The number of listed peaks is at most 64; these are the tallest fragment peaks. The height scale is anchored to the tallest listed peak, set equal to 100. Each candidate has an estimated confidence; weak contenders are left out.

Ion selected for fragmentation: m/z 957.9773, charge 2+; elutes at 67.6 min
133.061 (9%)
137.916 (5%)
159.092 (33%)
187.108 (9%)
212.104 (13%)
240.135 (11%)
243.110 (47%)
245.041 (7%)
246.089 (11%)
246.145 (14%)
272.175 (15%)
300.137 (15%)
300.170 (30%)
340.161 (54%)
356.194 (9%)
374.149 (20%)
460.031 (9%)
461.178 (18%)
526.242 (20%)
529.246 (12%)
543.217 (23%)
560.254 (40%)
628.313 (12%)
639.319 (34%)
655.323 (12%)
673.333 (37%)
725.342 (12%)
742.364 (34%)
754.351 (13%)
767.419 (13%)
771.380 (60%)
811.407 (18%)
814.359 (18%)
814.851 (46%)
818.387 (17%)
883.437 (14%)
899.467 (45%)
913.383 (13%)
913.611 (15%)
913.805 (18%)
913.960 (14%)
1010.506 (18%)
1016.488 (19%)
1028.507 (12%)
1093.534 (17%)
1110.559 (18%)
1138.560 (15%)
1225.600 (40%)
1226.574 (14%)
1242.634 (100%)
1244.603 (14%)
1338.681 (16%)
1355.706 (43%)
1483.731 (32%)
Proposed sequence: VSMNQLSQQKPNQWLN
Probability: 99%
Mods: none
Elemental formula: C82H131N25O26S
Calculated mass: 1913.9418 Da
Intensity explained: 72%
Cleavages seen: 8 of 15
Protein: SCY1-like protein 2 (SCYL2, Q6P3W7)
Location: 851-866
Species: Homo sapiens
Precursor neutral mass: 1913.940 Da
Residues whose order the peaks leave open: V1-S2, M3-Q5, S7-Q9, P11-Q13
Fragment annotation: y1 = 133.061; y2 = 246.145; y6 = 771.380; y7 = 899.467; y10 = 1242.634; y11 = 1355.706; b2 = 187.108; b5 = 560.254; b6 = 673.333; b9 = 1016.488; b13 = 1483.731; b13 2+ = 742.364; y6-NH3 = 754.351; y8-NH3 = 1010.506; y9-NH3 = 1138.560; y10-NH3 = 1225.600; y11-NH3 = 1338.681; b3-H2O = 300.137; b5-NH3 = 543.217; b6-H2O = 655.323; b15-NH3 2+ = 883.437; internal-PN = 212.104; internal-NQ = 243.110; internal-MN = 246.089; internal-WL-CO = 272.175; internal-WL = 300.170; internal-PNQ = 340.161; internal-NQL = 356.194; internal-MNQ = 374.149; internal-SMNQ = 461.178; internal-PNQW = 526.242; imm W = 159.092

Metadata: Source species: Homo sapiens. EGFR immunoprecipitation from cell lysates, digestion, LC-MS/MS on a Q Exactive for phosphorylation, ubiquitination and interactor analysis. The sample: material: cells; genotype: EGFR Y998A; extract: EGFR immunoprecipitate; method: AP-MS, Q Exactive. Fragmentation used: HCD.